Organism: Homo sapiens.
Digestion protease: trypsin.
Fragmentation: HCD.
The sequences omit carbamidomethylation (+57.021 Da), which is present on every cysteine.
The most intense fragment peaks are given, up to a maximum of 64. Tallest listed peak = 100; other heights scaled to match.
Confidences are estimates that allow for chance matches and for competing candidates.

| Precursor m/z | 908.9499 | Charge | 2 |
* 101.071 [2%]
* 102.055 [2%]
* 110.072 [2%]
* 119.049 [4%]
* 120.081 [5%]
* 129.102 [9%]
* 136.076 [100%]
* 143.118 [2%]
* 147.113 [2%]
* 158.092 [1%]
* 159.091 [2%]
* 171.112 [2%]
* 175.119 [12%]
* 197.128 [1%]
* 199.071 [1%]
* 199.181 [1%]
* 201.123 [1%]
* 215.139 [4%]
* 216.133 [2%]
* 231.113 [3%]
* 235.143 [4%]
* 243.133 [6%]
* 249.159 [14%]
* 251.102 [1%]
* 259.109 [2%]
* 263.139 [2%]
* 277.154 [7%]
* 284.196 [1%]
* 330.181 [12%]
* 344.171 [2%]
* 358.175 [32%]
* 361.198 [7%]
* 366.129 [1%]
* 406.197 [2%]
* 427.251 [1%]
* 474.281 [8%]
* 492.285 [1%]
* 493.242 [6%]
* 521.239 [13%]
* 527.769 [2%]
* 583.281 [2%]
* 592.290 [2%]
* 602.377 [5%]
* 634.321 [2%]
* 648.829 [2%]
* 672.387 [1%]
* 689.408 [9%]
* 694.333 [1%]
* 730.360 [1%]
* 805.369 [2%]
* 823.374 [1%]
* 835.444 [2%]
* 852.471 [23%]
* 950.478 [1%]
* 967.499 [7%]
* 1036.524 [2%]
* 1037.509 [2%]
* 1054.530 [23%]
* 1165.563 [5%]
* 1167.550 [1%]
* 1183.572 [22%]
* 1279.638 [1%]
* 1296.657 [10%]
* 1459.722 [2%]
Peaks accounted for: 175.119 y1 | 361.198 y2 | 474.281 y3 | 602.377 y4 | 689.408 y5 | 852.471 y6 | 967.499 y7 | 1054.530 y8 | 527.769 y8^2 | 1183.572 y9 | 592.290 y9^2 | 1296.657 y10 | 648.829 y10^2 | 1459.722 y11 | 730.360 y11^2 | 259.109 b2 | 358.175 b3 | 521.239 b4 | 634.321 b5 | 158.092 y1-NH3 | 344.171 y2-NH3 | 672.387 y5-NH3 | 835.444 y6-NH3 | 950.478 y7-NH3 | 1036.524 y8-H2O | 1037.509 y8-NH3 | 1165.563 y9-H2O | 583.281 y9-H2O^2 | 1279.638 y10-NH3 | 231.113 a2 | 330.181 a3 | 493.242 a4 | 215.139 LE-CO internal | 216.133 SK internal | 235.143 VY-CO internal | 243.133 LE internal | 249.159 YL-CO internal | 251.102 YS internal | 263.139 VY internal | 277.154 YL internal | 366.129 SDY internal | 406.197 YLE internal | 101.071 imm. Q | 102.055 imm. E | 120.081 imm. F | 136.076 imm. Y | 159.091 imm. W
Rank 1: (-17.03)-QFVYLESDYSKLWR (99%)
Modifications: cyclisation to pyroglutamate on the N-terminus
Elemental formula: C87H121N19O24
Calculated monoisotopic mass: 1815.8832 Da
Taxon: Homo sapiens